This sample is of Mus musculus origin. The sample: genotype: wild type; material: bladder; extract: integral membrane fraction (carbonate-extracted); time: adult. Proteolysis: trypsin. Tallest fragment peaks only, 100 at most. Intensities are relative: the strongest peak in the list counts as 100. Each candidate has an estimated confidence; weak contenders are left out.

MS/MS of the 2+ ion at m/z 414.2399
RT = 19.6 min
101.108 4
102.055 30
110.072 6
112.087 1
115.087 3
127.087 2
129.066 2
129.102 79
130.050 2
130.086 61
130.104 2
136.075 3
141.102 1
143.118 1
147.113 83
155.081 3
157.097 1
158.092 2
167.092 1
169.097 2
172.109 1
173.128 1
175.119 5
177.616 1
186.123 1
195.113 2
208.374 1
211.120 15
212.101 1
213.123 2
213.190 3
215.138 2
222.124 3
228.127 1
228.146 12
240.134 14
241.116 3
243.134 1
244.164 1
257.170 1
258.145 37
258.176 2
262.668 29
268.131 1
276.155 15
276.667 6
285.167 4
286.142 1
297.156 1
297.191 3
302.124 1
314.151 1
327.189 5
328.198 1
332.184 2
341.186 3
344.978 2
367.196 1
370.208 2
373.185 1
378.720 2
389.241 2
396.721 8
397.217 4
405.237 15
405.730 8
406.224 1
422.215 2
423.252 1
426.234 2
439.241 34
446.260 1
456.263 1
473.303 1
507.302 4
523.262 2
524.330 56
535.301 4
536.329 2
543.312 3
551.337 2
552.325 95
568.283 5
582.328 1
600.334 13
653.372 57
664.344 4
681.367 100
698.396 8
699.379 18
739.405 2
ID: ARGPGLEK
Est. probability: 99%
Mods: none; Chemical formula: C35H62N12O11; Calculated mass: 826.4661 Da; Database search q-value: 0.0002; Protein match: Filamin-A (Flna, Q8BTM8); Protein positions: 677-684; Species: Mus musculus; Measured neutral mass: 826.465 Da; Stretches of unproven order: none
Ions assigned:
immonium K 101.108
immonium E 102.055
immonium R-NH3 112.087
int. GP-CO 127.087
y1-H2O 129.102
y1-NH3 130.086
y1-H2O iso1 130.104
y1 147.113
int. GP 155.081
b2-NH3 211.120
int. GPG 212.101
int. LE-CO 215.138
b2 228.146
int. LE 243.134
a3 257.170
y2-H2O 258.145
y2 276.155
b6²⁺ 276.667
b3 285.167
b7-H2O²⁺ 332.184
b7²⁺ 341.186
y7-NH3²⁺ 370.208
y7²⁺ 378.720
y3 389.241
precursor-H2O²⁺ 405.237
precursor-NH3²⁺ 405.730
b5-NH3 422.215
b5 439.241
y4 446.260
a6 524.330
b6-NH3 535.301
y5 543.312
b6 552.325
y6-H2O 582.328
y6 600.334
a7 653.372
b7-NH3 664.344
b7 681.367
y7-NH3 739.405